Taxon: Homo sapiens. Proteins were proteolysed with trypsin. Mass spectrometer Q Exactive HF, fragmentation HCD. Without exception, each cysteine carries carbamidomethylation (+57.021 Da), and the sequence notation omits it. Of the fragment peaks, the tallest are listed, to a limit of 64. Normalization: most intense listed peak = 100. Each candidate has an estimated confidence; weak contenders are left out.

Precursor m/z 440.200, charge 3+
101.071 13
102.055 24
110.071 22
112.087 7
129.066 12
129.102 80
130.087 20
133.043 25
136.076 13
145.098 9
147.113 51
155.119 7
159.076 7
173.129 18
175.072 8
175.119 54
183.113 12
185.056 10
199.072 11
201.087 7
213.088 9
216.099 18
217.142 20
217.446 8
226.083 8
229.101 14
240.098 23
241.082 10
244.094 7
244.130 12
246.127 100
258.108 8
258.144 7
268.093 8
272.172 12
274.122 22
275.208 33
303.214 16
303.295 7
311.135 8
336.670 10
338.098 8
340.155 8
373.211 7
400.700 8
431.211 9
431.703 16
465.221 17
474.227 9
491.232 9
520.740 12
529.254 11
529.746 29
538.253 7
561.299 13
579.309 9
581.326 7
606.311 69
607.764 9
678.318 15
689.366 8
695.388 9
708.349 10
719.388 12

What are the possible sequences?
{"NEQEEQEEKR": "99%"}

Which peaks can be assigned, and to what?
101.07: Imm-Q | 102.06: Imm-E | 112.09: Imm-R-NH3 | 175.12: y1 | 216.10: a2 | 226.08: b2-H2O | 244.09: b2 | 303.21: y2 | 336.67: y5-NH3 2+ | 400.70: y6-H2O 2+ | 465.22: y7-H2O 2+ | 474.23: y7 2+ | 529.25: y8-H2O 2+ | 529.75: y8-NH3 2+ | 538.25: y8 2+ | 561.30: y4 | 689.37: y5

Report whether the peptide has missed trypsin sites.
1 in total, after K9.